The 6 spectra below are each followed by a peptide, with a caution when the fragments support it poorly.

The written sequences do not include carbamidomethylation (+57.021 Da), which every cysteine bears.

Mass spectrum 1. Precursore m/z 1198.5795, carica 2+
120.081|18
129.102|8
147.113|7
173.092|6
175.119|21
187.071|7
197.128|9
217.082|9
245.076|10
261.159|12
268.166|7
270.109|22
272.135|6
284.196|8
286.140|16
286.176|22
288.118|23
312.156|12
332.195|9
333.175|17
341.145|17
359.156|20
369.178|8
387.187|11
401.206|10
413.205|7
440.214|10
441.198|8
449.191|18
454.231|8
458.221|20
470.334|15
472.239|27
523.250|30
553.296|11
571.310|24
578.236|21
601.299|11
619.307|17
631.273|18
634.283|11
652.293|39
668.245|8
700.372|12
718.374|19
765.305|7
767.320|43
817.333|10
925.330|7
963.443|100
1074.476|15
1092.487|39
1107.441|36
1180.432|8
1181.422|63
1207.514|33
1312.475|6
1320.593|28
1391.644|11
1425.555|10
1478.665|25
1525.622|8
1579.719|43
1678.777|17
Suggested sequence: VADTALFVTSALDEPVDEW[Trp->Kynurenin]GEK
Assignment confidence: 90%
Precursor error: +0.6 ppm
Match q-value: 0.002
Order taken from the database: V1-D3, P15-V16, G20-E21
Fragment annotation: 120.081 imm(F), 129.102 y1-H2O, 147.113 y1, 173.092 TA internal, 187.071 AD internal, 197.128 PV internal, 217.082 DT internal, 245.076 DE internal, 261.159 LF internal, 268.166 TAL-H2O internal, 270.109 ADT-H2O internal, 286.140 b3, 286.176 TAL internal, 288.118 ADT internal, 312.156 PVD internal, 332.195 ALF internal, 333.175 y3, 359.156 ADTA internal, 369.178 b4-H2O, 387.187 b4, 401.206 DTAL internal, 440.214 b5-H2O, 441.198 DEPV internal, 458.221 b5, 523.250 y4, 553.296 b6-H2O, 571.310 b6, 631.273 PVDEW[Trp->Kynurenin] internal, 634.283 y5-H2O, 652.293 y5, 700.372 b7-H2O, 718.374 b7, 767.320 y6, 963.443 y8, 1074.476 y9-H2O, 1092.487 y9, 1207.514 y10, 1320.593 y11, 1391.644 y12, 1478.665 y13, 1579.719 y14, 1678.777 y15

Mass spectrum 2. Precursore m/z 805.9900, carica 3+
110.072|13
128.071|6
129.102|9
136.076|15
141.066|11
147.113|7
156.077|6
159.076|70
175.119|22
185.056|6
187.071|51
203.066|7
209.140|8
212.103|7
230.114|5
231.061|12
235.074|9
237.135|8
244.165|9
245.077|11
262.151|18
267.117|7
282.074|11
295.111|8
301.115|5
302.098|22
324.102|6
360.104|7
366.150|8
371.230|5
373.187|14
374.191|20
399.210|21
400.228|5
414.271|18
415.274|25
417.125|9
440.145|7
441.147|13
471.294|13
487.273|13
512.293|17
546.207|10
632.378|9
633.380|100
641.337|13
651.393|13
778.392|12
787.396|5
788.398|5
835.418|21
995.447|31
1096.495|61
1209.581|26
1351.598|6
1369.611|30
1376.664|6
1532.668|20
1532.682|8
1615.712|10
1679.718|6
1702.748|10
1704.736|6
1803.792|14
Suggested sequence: DADDETSM[Oxidation]YCITCGHEIHSR selected as M+3
Assignment confidence: 99%
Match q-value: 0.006
Order taken from the database: D1-A2, E5-S7
Fragment annotation: 110.072 imm(H), 136.076 imm(Y), 159.076 a2, 175.119 y1, 187.071 b2, 203.066 DD-CO internal, 231.061 DD internal, 235.074 SM[Oxidation] internal, 245.077 DE internal, 262.151 y2, 302.098 b3, 324.102 YC internal, 360.104 DDE internal, 399.210 y3, 417.125 b4, 512.293 y4, 641.337 y5, 778.392 y6, 835.418 y7, 995.447 y8, 1096.495 y9, 1209.581 y10, 1351.598 y11-H2O, 1369.611 y11, 1532.668 y12, 1615.712 y13-CH4SO, 1679.718 y13, 1702.748 y14-CH4SO, 1803.792 y15-CH4SO

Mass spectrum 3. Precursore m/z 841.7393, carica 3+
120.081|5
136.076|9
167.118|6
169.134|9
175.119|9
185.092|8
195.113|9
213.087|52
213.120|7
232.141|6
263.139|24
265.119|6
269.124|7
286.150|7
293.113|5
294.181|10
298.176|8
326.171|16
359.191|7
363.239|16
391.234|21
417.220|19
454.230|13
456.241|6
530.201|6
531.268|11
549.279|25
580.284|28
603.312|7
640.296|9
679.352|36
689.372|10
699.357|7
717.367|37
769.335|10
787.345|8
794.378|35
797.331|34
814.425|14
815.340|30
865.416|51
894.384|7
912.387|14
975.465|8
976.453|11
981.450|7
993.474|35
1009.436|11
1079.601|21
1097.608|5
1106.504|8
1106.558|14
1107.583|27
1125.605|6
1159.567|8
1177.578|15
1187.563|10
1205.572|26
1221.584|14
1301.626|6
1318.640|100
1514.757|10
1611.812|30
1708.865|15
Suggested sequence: ERPPS[Phospho]PAPPPVPDIQADVYGQGR
Assignment confidence: 95%
Precursor error: +0.2 ppm
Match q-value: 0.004
Order taken from the database: E1-R2, P3-A7, G20-Q21
Fragment annotation: 136.076 imm(Y), 167.118 PP-CO internal, 175.119 y1, 185.092 PD-CO internal, 195.113 PP internal, 213.087 PD internal, 232.141 y2, 263.139 VY internal, 269.124 b2-NH3, 286.150 b2, 294.181 PPV internal, 326.171 PDI internal, 359.191 b7-H3PO4 2+, 391.234 PPPV internal, 417.220 y4, 454.230 PDIQ internal, 456.241 b9-H3PO4 2+, 530.201 PPS[Phospho]PA internal, 549.279 b5-H3PO4, 580.284 y5, 603.312 PPPVPD internal, 640.296 PDIQAD internal, 679.352 y6, 717.367 b7-H3PO4, 787.345 a7, 794.378 y7, 797.331 b7-H2O, 814.425 b8-H3PO4, 815.340 b7, 865.416 y8, 894.384 b8-H2O, 975.465 y9-H2O, 976.453 y9-NH3, 993.474 y9, 1106.504 b10, 1106.558 y10, 1177.578 a11, 1187.563 b11-H2O, 1205.572 b11, 1221.584 y11, 1318.640 y12, 1514.757 y14, 1611.812 y15, 1708.865 y16

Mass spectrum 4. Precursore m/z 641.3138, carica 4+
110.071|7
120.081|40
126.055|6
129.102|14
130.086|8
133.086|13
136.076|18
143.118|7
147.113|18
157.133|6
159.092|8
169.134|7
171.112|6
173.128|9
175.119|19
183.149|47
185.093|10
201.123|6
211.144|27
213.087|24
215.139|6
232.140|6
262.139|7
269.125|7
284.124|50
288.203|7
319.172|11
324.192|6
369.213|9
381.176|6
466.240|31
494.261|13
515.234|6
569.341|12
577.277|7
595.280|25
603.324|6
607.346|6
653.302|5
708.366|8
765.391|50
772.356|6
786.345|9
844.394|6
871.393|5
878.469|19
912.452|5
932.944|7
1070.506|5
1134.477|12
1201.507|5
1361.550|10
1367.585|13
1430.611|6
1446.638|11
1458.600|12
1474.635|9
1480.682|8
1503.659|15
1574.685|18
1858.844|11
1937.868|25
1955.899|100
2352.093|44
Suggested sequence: LPPDALPGNLAGQECILGLEFSGR, carrying a calcium ion in place of two protons (+37.947 Da) at an undetermined site
Assignment confidence: 90%
Fragment annotation: 120.081 imm(F), 143.118 LG-CO internal, 171.112 LG internal, 175.119 y1, 183.149 a2, 185.093 PD-CO internal, 211.144 b2, 213.087 PD internal, 232.140 y2, 269.125 PGN internal, 284.124 PDA internal, 319.172 y3, 381.176 PPDA internal, 466.240 y4, 494.261 b5, 577.277 y5-H2O, 595.280 y5, 607.346 b6, 708.366 y6, 765.391 y7, 844.394 y15 2+, 878.469 y8, 1070.506 y20 2+, 1446.638 y12, 1503.659 y13, 1574.685 y14, 1858.844 y17, 1937.868 y18-H2O, 1955.899 y18, 2352.093 y22

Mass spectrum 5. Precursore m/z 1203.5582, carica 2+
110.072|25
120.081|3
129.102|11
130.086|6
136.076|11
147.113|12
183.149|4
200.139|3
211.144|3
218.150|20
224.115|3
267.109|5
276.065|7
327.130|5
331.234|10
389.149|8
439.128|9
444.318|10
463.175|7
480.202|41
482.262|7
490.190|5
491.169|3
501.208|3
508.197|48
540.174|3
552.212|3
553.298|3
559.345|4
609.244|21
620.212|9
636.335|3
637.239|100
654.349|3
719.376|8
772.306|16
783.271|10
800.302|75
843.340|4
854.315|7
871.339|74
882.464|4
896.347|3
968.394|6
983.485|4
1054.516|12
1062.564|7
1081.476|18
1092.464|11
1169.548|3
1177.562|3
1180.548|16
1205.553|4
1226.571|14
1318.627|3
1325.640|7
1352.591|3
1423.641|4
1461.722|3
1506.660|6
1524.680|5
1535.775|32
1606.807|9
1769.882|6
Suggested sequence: CLN[Ammonia-loss]HEYAPIVGDATYCDLIAK
Assignment confidence: 70%
Fragment annotation: 110.072 imm(H), 129.102 y1-H2O, 130.086 y1-NH3, 136.076 imm(Y), 147.113 y1, 183.149 PI-CO internal, 200.139 y2-H2O, 211.144 PI internal, 218.150 y2, 267.109 HE internal, 276.065 CD internal, 331.234 y3, 389.149 CDL internal, 439.128 YCD internal, 444.318 y4, 480.202 a4, 482.262 PIVGD internal, 490.190 b4-H2O, 491.169 b4-NH3, 501.208 HEYA internal, 508.197 b4, 540.174 TYCD internal, 552.212 YCDL internal, 553.298 PIVGDA internal, 559.345 y5, 609.244 a5, 620.212 b5-NH3, 637.239 b5, 719.376 y6, 772.306 a6, 783.271 b6-NH3, 800.302 b6, 843.340 a7, 854.315 b7-NH3, 871.339 b7, 968.394 b8, 983.485 y8, 1054.516 y9, 1081.476 b9, 1169.548 y10, 1180.548 b10, 1226.571 y11, 1325.640 y12, 1352.591 b12, 1423.641 b13, 1506.660 b14-H2O, 1524.680 b14, 1535.775 y14, 1606.807 y15, 1769.882 y16

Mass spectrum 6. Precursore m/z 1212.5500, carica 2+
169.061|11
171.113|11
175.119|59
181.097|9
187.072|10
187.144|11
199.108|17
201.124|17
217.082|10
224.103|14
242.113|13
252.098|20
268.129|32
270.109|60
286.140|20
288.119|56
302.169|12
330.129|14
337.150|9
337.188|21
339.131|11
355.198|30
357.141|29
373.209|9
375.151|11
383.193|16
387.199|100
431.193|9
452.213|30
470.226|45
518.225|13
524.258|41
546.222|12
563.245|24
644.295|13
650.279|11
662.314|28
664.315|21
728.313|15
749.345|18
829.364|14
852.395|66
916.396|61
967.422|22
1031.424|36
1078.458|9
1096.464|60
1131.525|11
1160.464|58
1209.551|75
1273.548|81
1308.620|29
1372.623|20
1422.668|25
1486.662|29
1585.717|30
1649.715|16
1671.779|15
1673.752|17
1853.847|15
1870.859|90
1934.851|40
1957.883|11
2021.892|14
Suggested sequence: EGTISPTSYNVIEDSTGM[Oxidation]HPDR selected as M+2
Assignment confidence: 99%
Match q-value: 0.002
Order taken from the database: E1-G2, P6-S8, G17-M18, P20-D21
Fragment annotation: 169.061 b2-H2O, 171.113 PT-CO internal, 175.119 y1, 181.097 PT-H2O internal, 187.072 b2, 199.108 PT internal, 201.124 IS internal, 268.129 SPT-H2O internal, 270.109 b3-H2O, 286.140 SPT internal, 288.119 b3, 302.169 TIS internal, 383.193 b4-H2O, 387.199 y3, 470.226 b5-H2O, 524.258 y4, 563.245 PTSYN internal, 662.314 PTSYNV internal, 664.315 y6-CH4SO, 728.313 y6, 829.364 y7, 852.395 y8-CH4SO, 916.396 y8, 967.422 y9-CH4SO, 1031.424 y9, 1096.464 y10-CH4SO, 1131.525 b11-H2O, 1160.464 y10, 1209.551 y11-CH4SO, 1273.548 y11, 1308.620 y12-CH4SO, 1372.623 y12, 1422.668 y13-CH4SO, 1486.662 y13, 1585.717 y14-CH4SO, 1649.715 y14, 1870.859 y17-CH4SO, 1934.851 y17, 1957.883 y18-CH4SO, 2021.892 y18

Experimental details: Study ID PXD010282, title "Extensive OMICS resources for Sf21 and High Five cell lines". Organisms in this study: Spodoptera frugiperda and Trichoplusia ni. The protease used was trypsin. Peaks come from MaxQuant's processed lists, in which most multiply charged fragments are given as 1+.